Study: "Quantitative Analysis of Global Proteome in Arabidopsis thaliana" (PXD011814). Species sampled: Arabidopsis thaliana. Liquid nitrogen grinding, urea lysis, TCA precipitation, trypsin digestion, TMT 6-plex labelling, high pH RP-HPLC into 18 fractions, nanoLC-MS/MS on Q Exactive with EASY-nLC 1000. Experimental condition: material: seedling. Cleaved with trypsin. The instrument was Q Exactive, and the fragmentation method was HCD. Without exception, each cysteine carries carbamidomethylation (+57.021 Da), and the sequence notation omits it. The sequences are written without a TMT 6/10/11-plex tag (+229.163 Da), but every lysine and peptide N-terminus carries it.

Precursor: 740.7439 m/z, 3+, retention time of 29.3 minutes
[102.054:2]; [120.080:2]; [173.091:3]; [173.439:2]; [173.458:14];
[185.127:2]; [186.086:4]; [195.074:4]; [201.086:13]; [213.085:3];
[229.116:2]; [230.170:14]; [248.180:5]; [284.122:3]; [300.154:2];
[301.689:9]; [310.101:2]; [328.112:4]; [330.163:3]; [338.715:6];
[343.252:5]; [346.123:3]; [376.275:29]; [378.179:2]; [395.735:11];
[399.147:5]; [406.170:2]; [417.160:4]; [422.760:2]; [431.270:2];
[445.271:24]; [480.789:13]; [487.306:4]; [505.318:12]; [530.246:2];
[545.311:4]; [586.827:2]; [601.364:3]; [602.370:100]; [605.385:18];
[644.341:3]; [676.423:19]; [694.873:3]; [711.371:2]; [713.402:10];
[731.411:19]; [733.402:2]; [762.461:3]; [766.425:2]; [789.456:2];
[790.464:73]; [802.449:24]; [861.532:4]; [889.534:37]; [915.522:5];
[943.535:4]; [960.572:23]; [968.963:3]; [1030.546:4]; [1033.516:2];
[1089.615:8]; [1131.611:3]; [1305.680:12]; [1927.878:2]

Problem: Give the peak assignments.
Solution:
imm. E 102.054
internal AE-CO 173.091
internal LA 185.127
internal AN 186.086
internal AE 201.086
internal DL 229.116
cleaved tag 230.170
internal VAE 300.154
y3²⁺ 301.689
internal ETD-H2O 328.112
internal TDL 330.163
b1 343.252
internal ETD 346.123
y1 376.275
internal AETD 417.160
y2-H2O 487.306
y2 505.318
y3 602.370
b3 605.385
b4 676.423
y4-H2O 713.402
y4 731.411
b5 790.464
y5 802.449
b6 889.534
y6 915.522
b7-NH3 943.535
b7 960.572
y7 1030.546
b8 1089.615
y8 1131.611
b10 1305.680

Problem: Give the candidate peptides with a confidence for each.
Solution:
* IYVANVAETDLAEPEK (0.99)

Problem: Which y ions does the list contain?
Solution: y1, y2, y3, y4, y5, y6, y7 and y8.